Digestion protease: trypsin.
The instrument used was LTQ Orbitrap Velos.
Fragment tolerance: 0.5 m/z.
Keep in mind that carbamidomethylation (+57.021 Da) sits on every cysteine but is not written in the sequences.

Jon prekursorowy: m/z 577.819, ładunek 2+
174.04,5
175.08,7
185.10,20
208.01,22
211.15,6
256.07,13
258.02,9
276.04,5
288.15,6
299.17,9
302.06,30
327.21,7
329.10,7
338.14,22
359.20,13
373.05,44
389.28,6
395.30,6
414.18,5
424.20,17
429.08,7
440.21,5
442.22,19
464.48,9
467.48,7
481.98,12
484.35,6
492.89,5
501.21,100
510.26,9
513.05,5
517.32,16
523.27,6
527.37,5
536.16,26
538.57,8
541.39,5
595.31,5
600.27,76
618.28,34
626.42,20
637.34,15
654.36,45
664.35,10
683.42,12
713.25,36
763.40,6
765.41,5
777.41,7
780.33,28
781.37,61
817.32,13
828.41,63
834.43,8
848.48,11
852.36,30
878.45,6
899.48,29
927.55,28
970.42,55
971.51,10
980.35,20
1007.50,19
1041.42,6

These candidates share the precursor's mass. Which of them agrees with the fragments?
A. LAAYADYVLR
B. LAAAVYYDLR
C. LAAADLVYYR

Answer C: LAAADLVYYR.

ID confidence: secure, 99%
Identified fragments: 175.08: y1, 338.14: y2, 501.21: y3, 600.27: y4, 713.25: y5, 828.41: y6, 899.48: y7, 970.42: y8, 1041.42: y9, 185.10: b2, 256.07: b3, 327.21: b4, 442.22: b5, 654.36: b7, 817.32: b8, 980.35: b9, 424.20: b5-H2O, 299.17: a4, 414.18: a5, 527.37: a6, 971.51: y8 isotope